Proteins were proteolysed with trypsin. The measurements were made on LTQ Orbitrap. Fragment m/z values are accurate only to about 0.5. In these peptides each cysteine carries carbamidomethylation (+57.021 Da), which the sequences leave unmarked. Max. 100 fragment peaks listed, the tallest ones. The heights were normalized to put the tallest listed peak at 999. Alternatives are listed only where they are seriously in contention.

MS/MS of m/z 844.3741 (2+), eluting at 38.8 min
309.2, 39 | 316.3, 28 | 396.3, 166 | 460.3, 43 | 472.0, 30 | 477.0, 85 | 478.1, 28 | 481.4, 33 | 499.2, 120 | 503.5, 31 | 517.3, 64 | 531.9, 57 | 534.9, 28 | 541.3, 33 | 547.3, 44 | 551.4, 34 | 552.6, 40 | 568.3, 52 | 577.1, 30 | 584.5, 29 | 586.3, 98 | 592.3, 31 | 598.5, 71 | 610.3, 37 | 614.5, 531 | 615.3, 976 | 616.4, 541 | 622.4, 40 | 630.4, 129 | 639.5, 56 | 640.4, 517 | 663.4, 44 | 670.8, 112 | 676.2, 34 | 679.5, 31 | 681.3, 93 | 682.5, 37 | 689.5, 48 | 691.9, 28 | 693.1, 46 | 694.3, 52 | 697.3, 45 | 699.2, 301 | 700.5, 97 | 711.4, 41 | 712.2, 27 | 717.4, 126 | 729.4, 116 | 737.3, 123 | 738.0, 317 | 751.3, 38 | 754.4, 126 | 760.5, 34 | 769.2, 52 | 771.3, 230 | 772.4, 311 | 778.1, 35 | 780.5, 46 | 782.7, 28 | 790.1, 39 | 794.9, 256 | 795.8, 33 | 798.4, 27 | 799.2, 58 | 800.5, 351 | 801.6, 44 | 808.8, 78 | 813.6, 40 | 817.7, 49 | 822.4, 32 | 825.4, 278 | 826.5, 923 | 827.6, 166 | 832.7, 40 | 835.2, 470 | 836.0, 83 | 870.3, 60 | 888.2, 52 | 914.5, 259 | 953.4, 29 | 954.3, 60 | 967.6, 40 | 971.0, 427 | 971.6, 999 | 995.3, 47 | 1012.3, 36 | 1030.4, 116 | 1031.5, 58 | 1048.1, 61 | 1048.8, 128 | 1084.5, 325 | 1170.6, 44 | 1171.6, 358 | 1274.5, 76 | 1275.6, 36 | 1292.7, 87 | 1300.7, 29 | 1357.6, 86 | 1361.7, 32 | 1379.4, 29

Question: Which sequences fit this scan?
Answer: {"AGSDGESIGNCPFSQR(+6)": "99%"}

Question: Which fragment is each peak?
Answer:
- y8, 971.6
- y5, 640.4
- precursor-18(2+), 835.2
- y10, 1171.6
- y6, 800.5
- y9, 1084.5
- y7, 914.5
- y3, 396.3
- b8, 717.4
- y13(2+), 737.3
- b6-18, 499.2
- b11-18, 1030.4
- b7-18 or y10(2+), 586.3
- b13, 1292.7
- y12, 1357.6
- b13-18, 1274.5
- b6, 517.3
- y6 iso1, 801.6
- y5-18, 622.4
- y2, 309.2
- b14-18, 1361.7
- y11, 1300.7

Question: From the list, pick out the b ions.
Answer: b6, b8 and b13.

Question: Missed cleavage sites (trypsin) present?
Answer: None were missed.